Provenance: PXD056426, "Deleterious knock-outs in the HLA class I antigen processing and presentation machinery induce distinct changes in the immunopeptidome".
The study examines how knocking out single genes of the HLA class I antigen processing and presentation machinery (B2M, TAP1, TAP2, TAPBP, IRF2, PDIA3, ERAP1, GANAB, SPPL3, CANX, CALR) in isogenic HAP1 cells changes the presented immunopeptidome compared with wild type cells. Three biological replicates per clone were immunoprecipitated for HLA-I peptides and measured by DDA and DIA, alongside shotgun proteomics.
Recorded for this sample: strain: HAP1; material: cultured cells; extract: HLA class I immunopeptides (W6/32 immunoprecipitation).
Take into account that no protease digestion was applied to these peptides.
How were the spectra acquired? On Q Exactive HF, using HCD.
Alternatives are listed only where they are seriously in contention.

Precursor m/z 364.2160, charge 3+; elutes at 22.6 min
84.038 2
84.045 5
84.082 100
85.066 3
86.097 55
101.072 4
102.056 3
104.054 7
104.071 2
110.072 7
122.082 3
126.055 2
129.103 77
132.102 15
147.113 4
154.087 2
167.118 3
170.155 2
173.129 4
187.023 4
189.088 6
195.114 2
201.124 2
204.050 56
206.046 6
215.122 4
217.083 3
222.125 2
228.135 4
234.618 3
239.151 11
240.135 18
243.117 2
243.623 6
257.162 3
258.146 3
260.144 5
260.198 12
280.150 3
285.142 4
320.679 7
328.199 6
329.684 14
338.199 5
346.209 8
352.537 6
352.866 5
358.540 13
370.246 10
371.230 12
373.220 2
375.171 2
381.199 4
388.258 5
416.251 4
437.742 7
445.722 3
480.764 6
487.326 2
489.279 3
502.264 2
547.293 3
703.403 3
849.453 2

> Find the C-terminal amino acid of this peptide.
L/I (leucine or isoleucine).

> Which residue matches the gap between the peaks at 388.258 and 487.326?
Observed difference: 99.068. Matching residue: valine (V). Residue mass: 99.068.

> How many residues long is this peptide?
9 residues.

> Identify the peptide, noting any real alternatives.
{"KMKDTVQKL": 0.99}

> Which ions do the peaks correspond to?
y1: 132.102
y2: 260.198
y3: 388.258
y4: 487.326
y6: 703.403
y7^2: 416.251
b2: 260.144
y3-H2O: 370.246
y3-NH3: 371.230
b2-NH3: 243.117
b4-NH3^2: 243.623
parent-NH3^3: 358.540
int MKD: 375.171
immonium Q-NH3: 84.045
immonium K-NH3: 84.082
immonium L/I: 86.097
immonium Q: 101.072
immonium M: 104.054

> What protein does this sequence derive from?
Kinetochore protein Nuf2 (NUF2, Q9BZD4), residues 257 to 265.

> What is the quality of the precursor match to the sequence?
The expected m/z is 364.2145, making the error +4.2 ppm.

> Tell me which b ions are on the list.
b2.

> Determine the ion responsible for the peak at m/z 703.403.
The peak at m/z 703.403 comes from y6, that is, the last 6 residues (DTVQKL), charge 1+.